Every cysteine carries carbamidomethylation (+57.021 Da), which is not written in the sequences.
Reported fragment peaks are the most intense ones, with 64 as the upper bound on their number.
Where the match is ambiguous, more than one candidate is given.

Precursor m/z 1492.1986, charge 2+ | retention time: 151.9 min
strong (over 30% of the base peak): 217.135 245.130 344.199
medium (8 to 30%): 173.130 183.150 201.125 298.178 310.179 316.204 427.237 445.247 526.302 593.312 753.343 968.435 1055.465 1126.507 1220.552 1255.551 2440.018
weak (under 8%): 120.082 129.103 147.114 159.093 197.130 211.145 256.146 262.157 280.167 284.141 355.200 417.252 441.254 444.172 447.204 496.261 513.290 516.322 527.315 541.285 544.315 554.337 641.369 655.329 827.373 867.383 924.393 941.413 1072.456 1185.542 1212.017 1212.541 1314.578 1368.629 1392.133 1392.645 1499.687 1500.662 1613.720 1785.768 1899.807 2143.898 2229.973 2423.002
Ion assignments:
120.082	imm(F)
129.103	y1-H2O
147.114	y1
159.093	imm(W)
173.130	a2
183.150	int PI-CO
197.130	int VP
201.125	b2
211.145	int PI
217.135	int PF-CO
245.130	int PF
256.146	int PW-CO
280.167	b3-H2O
284.141	int PW
298.178	b3
310.179	y2
344.199	int VPF
355.200	int PISG
417.252	a4
427.237	b4-H2O
441.254	int PFVP
444.172	int CPW
445.247	b4
447.204	int PWY
496.261	y3
516.322	a5
526.302	b5-H2O
544.315	b5
554.337	int PFVPI
593.312	y4
641.369	b6
753.343	y5
867.383	y6
941.413	y16-H2O(2+)
968.435	y7
1055.465	y8
1126.507	y9
1220.552	y21(2+)
1255.551	y10
1368.629	y11
1392.133	y24(2+)
1392.645	y24(2+)+i
1499.687	y12
1613.720	y13
1785.768	y15
1899.807	y16
Top hit: TVPFVPISGWNGDNMIEASTNCPWYK, 0.99
Modified residues: only the fixed ones
Error: +4.9 ppm
Share of listed intensity explained: 86%
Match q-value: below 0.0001
Observed mass: 2982.383 Da

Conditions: Sample from Candida albicans. Digest: trypsin. Spectra were recorded on LTQ Orbitrap Elite using HCD fragmentation.